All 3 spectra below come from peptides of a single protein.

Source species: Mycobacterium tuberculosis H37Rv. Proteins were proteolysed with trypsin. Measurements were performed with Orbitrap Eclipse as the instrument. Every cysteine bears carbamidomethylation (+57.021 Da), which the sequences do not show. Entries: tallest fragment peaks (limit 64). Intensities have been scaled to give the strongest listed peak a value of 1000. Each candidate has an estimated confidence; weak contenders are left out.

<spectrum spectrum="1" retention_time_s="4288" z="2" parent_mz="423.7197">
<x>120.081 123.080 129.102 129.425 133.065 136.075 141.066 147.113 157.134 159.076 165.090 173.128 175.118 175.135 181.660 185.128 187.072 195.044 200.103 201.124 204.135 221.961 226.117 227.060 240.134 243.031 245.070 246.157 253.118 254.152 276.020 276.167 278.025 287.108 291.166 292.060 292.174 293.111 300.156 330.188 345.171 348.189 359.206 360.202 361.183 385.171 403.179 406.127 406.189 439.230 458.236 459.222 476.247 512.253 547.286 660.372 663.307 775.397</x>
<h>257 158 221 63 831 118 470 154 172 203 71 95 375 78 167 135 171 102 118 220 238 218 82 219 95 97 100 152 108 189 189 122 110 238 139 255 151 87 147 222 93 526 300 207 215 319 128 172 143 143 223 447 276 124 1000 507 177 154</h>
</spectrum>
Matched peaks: 147.113 -> y1 | 204.135 -> y2 | 291.166 -> y3 | 348.189 -> y4 | 476.247 -> y5 | 547.286 -> y6 | 660.372 -> y7 | 775.397 -> y8 | 187.072 -> b2 | 300.156 -> b3 | 129.102 -> y1-H2O | 458.236 -> y5-H2O | 459.222 -> y5-NH3 | 159.076 -> a2
Candidate sequences:
#1 ADLAQGSGK: 0.99

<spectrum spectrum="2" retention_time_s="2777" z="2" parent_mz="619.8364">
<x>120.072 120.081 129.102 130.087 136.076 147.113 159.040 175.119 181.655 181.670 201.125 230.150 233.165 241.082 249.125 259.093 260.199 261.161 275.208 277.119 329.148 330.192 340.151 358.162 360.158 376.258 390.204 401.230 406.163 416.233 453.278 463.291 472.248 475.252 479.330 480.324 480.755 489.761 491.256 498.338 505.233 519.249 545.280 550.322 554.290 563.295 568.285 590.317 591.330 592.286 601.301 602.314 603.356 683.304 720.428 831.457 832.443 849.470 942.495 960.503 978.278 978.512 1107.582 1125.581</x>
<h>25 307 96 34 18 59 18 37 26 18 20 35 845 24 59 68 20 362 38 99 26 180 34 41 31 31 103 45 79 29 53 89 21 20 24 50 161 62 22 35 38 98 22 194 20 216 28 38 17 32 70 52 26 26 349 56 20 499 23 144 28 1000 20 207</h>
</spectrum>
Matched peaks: 147.113 -> y1 | 275.208 -> y2 | 376.258 -> y3 | 463.291 -> y4 | 550.322 -> y5 | 720.428 -> y7 | 849.470 -> y8 | 978.512 -> y9 | 489.761 -> y9^2+ | 1125.581 -> y10 | 563.295 -> y10^2+ | 261.161 -> b2 | 390.204 -> b3 | 519.249 -> b4 | 129.102 -> y1-H2O | 130.087 -> y1-NH3 | 831.457 -> y8-H2O | 832.443 -> y8-NH3 | 416.233 -> y8-H2O^2+ | 960.503 -> y9-H2O | 480.755 -> y9-H2O^2+ | 1107.582 -> y10-H2O | 554.290 -> y10-H2O^2+ | 233.165 -> a2 | 491.256 -> a4 | 230.150 -> internal TK | 241.082 -> internal EE-H2O | 249.125 -> internal FE-CO | 259.093 -> internal EE | 277.119 -> internal FE | 340.151 -> internal EEV-H2O | 358.162 -> internal EEV | 406.163 -> internal FEE | 505.233 -> internal FEEV | 120.081 -> immonium F
Candidate sequences:
#1 LFEEVASSTKK: 0.99

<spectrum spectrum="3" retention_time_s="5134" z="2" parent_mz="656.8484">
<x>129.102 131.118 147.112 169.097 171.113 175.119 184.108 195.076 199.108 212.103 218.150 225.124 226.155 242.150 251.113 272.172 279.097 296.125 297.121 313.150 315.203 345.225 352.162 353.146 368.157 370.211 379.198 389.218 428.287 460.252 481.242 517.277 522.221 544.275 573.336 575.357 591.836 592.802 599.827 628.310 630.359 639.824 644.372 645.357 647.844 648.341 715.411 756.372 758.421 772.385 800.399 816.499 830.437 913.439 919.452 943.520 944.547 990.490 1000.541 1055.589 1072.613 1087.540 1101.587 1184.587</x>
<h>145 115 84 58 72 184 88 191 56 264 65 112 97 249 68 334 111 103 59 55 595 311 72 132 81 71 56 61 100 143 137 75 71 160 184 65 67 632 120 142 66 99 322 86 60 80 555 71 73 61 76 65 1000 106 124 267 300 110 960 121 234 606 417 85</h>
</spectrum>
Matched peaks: 175.119 -> y1 | 345.225 -> y3 | 460.252 -> y4 | 573.336 -> y5 | 644.372 -> y6 | 715.411 -> y7 | 830.437 -> y8 | 943.520 -> y9 | 1000.541 -> y10 | 1101.587 -> y11 | 599.827 -> y12^2+ | 212.103 -> b2 | 313.150 -> b3 | 195.076 -> b2-NH3 | 296.125 -> b3-NH3 | 352.162 -> b4-H2O | 353.146 -> b4-NH3 | 184.108 -> a2 | 647.844 -> precursor-H2O^2+ | 171.113 -> internal GI | 199.108 -> internal PT | 648.341 -> precursor-H2O^2+ isotope
Candidate sequences:
#1 NPTGIDAALDAVR: 0.99
Likely co-fragmented peptide: IQQGALQFIPAK (2+, m/z 657.38): 147.112 -> y1 | 218.150 -> y2 | 242.150 -> b2 | 315.203 -> y3 | 370.211 -> b3 | 428.287 -> y4 | 575.357 -> y5 | 816.499 -> y7 | 1072.613 -> y10

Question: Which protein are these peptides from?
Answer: Alanine--tRNA ligase (alaS, P9WFW7).

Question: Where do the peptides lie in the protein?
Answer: LFEEVASSTKK (375-385), ADLAQGSGK (873-881), NPTGIDAALDAVR (882-894).

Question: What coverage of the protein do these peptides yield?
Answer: Together they cover 33 out of 904 residues (4%).